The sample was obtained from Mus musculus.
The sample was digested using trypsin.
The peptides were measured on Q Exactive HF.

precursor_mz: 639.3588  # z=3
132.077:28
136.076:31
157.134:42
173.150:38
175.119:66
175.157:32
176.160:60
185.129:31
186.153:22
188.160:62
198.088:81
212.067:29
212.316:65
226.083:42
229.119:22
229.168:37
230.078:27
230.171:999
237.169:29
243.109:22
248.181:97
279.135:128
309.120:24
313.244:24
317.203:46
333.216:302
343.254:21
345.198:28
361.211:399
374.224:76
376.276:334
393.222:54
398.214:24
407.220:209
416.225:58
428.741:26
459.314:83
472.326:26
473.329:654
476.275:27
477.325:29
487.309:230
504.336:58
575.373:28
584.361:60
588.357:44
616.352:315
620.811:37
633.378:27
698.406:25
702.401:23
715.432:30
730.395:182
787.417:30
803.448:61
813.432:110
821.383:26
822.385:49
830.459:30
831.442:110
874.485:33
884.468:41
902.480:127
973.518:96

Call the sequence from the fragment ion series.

From precursor m/z 639.3588 and charge 3+, the neutral mass comes to 1915.055 Da.

In the y series, reading runs from the C-terminus and begins at water plus a proton (19.018):
y1 376.276: +357.258 = K(+229.16)
y2 473.329: +97.053 = P
y4 715.432: +242.103 = maybe N + Q; order not shown
y5 830.459: +115.027 = D
Last y ion to whole peptide (MH+): 1085.60 = an unresolved gap

Starting from a proton (1.007), the b series reads from the N-terminus:
b1 317.203: +316.196 = S with the terminal +229.16
b2 374.224: +57.021 = G
b3 487.309: +113.085 = L/I
b4 616.352: +129.043 = E
b5 730.395: +114.043 = N
b6 831.442: +101.047 = T
b7 902.480: +71.038 = A
b8 973.518: +71.038 = A

Joining the ladders at b 973.518 and y 830.459: 113.09 = L/I

Putting the steps together: [+229.1629]-SGLENTAALD<gap 242.103>PK[+229.1629]. This is not a full sequence. Any L could be I.

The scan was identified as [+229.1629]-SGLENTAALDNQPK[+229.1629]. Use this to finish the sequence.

Gap 242.103 -> NQ (242.102)
The peptide's calculated mass is 1915.042 Da.

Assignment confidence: 90%
Identified fragments: 230.17 [cleaved tag], 473.33 [y(2)], 376.28 [y(1)], 616.35 [b(4)], 487.31 [b(3)], 407.22 [y(5)-NH3++], 730.40 [b(5)], 902.48 [b(7)], 813.43 [b(6)-H2O], 831.44 [b(6)], 973.52 [b(8)], 459.31 [a(3)], 374.22 [b(2)], 803.45 [a(6)], 584.36 [y(3)-NH3], 317.20 [b(1)], 588.36 [a(4)], 157.13 [int. AL-CO], 884.47 [b(7)-H2O], 874.49 [a(7)], 185.13 [int. AL], 715.43 [y(4)], 830.46 [y(5)], 237.17 [y(2)++], 230.08 [int. DN], 698.41 [y(4)-NH3], 702.40 [a(5)], 229.12 [int. LD], 243.11 [int. NQ]